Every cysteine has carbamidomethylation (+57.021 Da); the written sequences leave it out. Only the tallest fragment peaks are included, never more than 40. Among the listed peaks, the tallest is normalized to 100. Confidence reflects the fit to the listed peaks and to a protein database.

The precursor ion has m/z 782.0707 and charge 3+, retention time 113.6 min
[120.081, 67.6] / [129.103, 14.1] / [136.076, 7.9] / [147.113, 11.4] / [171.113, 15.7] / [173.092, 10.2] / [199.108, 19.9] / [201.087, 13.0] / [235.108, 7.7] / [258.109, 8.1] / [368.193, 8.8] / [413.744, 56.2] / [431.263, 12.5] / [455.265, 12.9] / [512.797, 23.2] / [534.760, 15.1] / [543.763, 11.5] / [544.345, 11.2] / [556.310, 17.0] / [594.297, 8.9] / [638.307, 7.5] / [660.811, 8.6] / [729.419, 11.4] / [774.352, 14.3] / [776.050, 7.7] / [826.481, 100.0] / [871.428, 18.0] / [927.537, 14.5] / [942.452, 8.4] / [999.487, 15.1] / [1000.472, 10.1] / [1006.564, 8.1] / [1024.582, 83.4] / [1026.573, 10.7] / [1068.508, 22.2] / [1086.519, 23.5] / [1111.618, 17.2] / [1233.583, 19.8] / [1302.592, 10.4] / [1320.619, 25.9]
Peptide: AEGIARSADAGSFSPTPGQIGGAVK (prob. 0.99)
Mods: none
Chemical formula: C100H162N30O35
Calculated mass: 2343.1819 Da
Matched intensity: 88%
Species: Homo sapiens
Residues whose order the peaks leave open: A1-E2, I4-D9, A10-G11, G18-Q19, G21-V24
Assignments: 120.081: imm F, 129.103: y1-H2O, 147.113: y1, 171.113: GI internal, 173.092: a2, 199.108: PT internal, 201.087: b2, 235.108: SF internal, 258.109: b3, 413.744: y9 2+, 431.263: y5, 455.265: y10-H2O 2+, 512.797: y11 2+, 534.760: b12-H2O 2+, 543.763: b12 2+, 544.345: y6, 556.310: y12 2+, 660.811: b14 2+, 729.419: y8, 826.481: y9, 871.428: b9, 927.537: y10, 999.487: b11, 1006.564: y11-H2O, 1024.582: y11, 1068.508: b12-H2O, 1086.519: b12, 1111.618: y12, 1233.583: b13, 1320.619: b14

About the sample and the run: The biological source of the sample is Homo sapiens. Conditions of this sample: material: colorectal tissue, microdissected cells (FFPE); clinical group: adenoma. Proteins were proteolysed with trypsin. Tandem mass spectra were obtained by HCD.